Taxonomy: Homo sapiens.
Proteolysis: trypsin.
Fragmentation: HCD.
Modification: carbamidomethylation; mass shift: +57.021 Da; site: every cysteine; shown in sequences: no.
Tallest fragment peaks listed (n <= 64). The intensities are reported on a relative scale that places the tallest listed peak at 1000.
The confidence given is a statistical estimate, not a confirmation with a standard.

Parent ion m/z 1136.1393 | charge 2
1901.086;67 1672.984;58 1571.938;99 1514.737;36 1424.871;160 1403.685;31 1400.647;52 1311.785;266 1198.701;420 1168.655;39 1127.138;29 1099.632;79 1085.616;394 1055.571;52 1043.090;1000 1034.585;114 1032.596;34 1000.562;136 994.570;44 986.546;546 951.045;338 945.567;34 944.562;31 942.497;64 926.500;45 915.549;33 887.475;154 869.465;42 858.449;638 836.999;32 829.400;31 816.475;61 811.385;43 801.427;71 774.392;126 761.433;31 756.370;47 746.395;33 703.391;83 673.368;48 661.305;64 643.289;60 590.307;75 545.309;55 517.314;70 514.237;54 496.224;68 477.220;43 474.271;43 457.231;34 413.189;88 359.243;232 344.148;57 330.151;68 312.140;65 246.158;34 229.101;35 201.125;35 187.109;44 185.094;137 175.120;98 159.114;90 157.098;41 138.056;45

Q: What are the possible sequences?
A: SVPSPMTFLLLVKGQQADLAR
Assignment confidence: 99%
Lower-ranked matches: none

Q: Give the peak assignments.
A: [(1043.090, "y19²⁺"), (858.449, "y8"), (986.546, "y9"), (1198.701, "y11"), (1085.616, "y10"), (951.045, "y17²⁺"), (1311.785, "y12"), (359.243, "y3"), (1424.871, "y13"), (185.094, "int(PS)"), (1034.585, "y19-NH3²⁺"), (1571.938, "y14"), (175.120, "y1"), (159.114, "a2"), (413.189, "int(PSPM)"), (703.391, "int(PMTFLL)"), (590.307, "int(PMTFL)"), (801.427, "y7"), (330.151, "int(PMT)"), (1901.086, "y17"), (312.140, "int(PMT-H2O)"), (661.305, "int(PSPMTF)"), (1672.984, "y15"), (545.309, "y5"), (514.237, "int(PSPMT)"), (1055.571, "b10-H2O"), (673.368, "y6"), (187.109, "b2"), (994.570, "y18²⁺"), (477.220, "int(PMTF)"), (474.271, "y4"), (157.098, "int(PS-CO)"), (1168.655, "b11-H2O"), (229.101, "int(PM)"), (246.158, "y2"), (836.999, "y15²⁺"), (829.400, "b8-H2O"), (1127.138, "prec-H2O²⁺")]